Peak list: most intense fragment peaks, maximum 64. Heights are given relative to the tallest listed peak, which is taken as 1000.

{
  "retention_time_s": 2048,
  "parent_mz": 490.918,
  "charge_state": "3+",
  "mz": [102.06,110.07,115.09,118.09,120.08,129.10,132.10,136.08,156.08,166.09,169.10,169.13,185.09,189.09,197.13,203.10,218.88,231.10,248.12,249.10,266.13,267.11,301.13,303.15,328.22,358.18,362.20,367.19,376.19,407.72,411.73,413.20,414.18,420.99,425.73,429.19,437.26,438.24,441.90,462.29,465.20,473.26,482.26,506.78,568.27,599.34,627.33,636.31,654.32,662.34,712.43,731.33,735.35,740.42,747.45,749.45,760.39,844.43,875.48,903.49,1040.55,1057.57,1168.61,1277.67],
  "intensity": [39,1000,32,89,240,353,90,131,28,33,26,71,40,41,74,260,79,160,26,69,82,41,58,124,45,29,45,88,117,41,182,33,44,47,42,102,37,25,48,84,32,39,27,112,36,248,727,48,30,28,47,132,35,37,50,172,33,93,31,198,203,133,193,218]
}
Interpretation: RVYAHIYHQHF
Confidence in the match: 99%
Modified residues: none
Calculated monoisotopic mass: 1469.7317 Da
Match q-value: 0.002
Ion assignments:
m/z 110.07: H immonium
m/z 627.33: b5
m/z 599.34: a5
m/z 120.08: F immonium
m/z 1040.55: b8
m/z 903.49: b7
m/z 1168.61: b9
m/z 731.33: y5
m/z 136.08: Y immonium
m/z 303.15: y2
m/z 429.19: internal YHQ
m/z 844.43: y6
m/z 266.13: internal HQ
m/z 301.13: internal YH
m/z 712.43: a6
m/z 362.20: b6-NH3^2
m/z 414.18: y3-NH3
m/z 740.42: b6
m/z 568.27: y4
m/z 413.20: y3-H2O
m/z 166.09: y1

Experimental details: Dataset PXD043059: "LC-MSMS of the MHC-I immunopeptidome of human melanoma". The sample comes from Homo sapiens. Data were acquired on peptides that had not been treated with a protease. Measured on orbitrap.